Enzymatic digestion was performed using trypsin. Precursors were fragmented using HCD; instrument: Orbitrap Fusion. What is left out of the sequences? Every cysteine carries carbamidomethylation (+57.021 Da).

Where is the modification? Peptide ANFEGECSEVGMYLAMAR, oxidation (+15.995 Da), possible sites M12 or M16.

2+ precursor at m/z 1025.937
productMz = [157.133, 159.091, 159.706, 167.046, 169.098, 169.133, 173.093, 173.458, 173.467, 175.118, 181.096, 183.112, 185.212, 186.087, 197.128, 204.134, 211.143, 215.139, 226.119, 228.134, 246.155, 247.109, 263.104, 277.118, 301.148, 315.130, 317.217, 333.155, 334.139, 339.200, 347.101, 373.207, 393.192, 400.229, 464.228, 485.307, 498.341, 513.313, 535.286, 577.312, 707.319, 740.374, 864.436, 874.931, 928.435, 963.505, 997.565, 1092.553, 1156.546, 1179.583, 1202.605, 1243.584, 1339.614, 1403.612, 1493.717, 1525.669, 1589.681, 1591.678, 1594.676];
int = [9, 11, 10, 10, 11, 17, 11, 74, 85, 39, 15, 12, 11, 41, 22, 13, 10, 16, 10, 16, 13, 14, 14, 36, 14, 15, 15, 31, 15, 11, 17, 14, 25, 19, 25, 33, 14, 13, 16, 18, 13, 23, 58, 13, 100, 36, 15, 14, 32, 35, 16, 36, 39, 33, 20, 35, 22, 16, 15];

The observation of y3 at 393.192, y4 at 464.228 and y6 at 740.374 is consistent with M16 and inconsistent with M12. Site = M16; peptide = ANFEGECSEVGMYLAM[Oxidation]AR.

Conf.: 0.99
What each peak is: 175.118 -> y1 | 246.155 -> y2 | 393.192 -> y3 | 464.228 -> y4 | 577.312 -> y5 | 740.374 -> y6 | 928.435 -> y8 | 1156.546 -> y10 | 1243.584 -> y11 | 1403.612 -> y12 | 1589.681 -> y14 | 186.087 -> b2 | 333.155 -> b3 | 400.229 -> y4-CH4SO | 513.313 -> y5-CH4SO | 864.436 -> y8-CH4SO | 963.505 -> y9-CH4SO | 1092.553 -> y10-CH4SO | 1179.583 -> y11-CH4SO | 1339.614 -> y12-CH4SO | 1525.669 -> y14-CH4SO | 334.139 -> internal FEG | 347.101 -> internal GEC